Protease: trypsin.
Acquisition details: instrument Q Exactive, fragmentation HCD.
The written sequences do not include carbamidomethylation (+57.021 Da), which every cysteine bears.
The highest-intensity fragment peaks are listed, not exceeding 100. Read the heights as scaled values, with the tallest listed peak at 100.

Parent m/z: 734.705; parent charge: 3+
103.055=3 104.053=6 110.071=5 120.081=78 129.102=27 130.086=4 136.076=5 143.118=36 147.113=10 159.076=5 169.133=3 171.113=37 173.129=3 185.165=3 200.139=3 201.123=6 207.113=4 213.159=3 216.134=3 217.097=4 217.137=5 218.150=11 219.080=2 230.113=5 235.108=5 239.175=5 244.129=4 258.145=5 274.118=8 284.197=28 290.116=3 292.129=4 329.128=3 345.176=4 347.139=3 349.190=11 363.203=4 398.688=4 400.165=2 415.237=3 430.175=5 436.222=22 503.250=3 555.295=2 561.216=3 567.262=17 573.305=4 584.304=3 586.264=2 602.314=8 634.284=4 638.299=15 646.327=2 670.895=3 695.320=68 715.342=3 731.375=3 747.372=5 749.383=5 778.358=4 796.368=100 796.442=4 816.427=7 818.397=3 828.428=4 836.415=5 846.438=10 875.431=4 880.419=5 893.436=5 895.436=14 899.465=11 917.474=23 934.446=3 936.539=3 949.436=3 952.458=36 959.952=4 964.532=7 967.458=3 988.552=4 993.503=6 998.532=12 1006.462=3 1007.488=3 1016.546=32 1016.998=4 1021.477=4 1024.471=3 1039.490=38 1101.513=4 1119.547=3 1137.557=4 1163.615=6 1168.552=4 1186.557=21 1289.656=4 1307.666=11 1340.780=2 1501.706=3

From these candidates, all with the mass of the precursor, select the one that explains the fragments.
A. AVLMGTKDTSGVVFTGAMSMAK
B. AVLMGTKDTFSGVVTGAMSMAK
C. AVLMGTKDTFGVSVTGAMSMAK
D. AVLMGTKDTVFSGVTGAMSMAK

(D)
Match counts for b and y ions: 17 for A, 19 for B, 19 for C and 24 for D.

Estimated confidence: secure
What each peak is:
796.37	y8
120.08	imm(F)
695.32	y7
1039.49	y11
171.11	b2
143.12	a2
952.46	y10
1016.55	b10
284.20	b3
129.10	y1-18
917.47	b9
436.22	y4
1186.56	y12
567.26	y5
638.30	y6
895.44	y9
998.53	b10-18
1307.67	b13
218.15	y2
899.47	b9-18
349.19	y3
147.11	y1
274.12	int. FSG-18
816.43	b8
201.12	y2-17
1163.62	b11
104.05	imm(M)
230.11	int. TGA
235.11	int. FS
159.08	int. GT
258.15	int. GVT
1289.66	b13-18
398.69	y8(2+)
130.09	y1-17
244.13	int. KD
1021.48	y11-18
345.18	int. TKD
207.11	int. FS-28
959.95	y19(2+)
778.36	y8-18
573.31	b6
292.13	int. FSG
988.55	a10
217.10	int. FS-18
875.43	b18-17(2+)
1168.55	y12-18
1501.71	y15
415.24	b4
290.12	int. MGT
213.16	int. VL
185.17	int. VL-28
216.13	int. KD-28
347.14	int. GAMS
1007.49	y20-18(2+)
200.14	y2-18
934.45	y10-18
219.08	int. MS
555.30	b6-18